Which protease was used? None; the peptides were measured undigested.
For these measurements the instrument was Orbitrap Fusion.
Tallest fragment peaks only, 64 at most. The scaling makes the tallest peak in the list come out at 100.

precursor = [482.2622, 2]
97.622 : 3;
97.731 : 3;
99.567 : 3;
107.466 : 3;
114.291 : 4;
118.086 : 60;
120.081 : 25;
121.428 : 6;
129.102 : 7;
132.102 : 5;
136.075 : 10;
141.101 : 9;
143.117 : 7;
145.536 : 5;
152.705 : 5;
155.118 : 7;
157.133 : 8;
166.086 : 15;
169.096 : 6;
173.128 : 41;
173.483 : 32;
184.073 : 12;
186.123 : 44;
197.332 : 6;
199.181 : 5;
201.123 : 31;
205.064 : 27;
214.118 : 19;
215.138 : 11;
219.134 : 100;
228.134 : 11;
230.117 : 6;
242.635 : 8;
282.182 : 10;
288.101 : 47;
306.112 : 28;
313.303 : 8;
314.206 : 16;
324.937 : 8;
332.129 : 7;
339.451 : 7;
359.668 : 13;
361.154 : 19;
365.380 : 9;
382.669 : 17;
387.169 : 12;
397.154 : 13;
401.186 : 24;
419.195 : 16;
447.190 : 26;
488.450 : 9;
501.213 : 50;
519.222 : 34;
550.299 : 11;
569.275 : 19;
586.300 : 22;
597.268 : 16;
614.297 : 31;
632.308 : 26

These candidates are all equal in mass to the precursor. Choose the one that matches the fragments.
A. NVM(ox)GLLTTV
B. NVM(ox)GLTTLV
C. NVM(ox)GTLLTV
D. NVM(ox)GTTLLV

Answer: C
Totals of matched b and y ions: 4 for A, 4 for B, 6 for C and 4 for D.

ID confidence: 99%
Ions assigned: 118.086 y1, 186.123 a2, 201.123 y2-H2O, 205.064 internal M(ox)G, 214.118 b2, 215.138 internal TL, 219.134 y2, 288.101 internal M(ox)GT-H2O, 306.112 internal M(ox)GT, 314.206 y3-H2O, 361.154 b3, 419.195 internal M(ox)GTL, 501.213 b5-H2O, 519.222 b5, 614.297 b6-H2O, 632.308 b6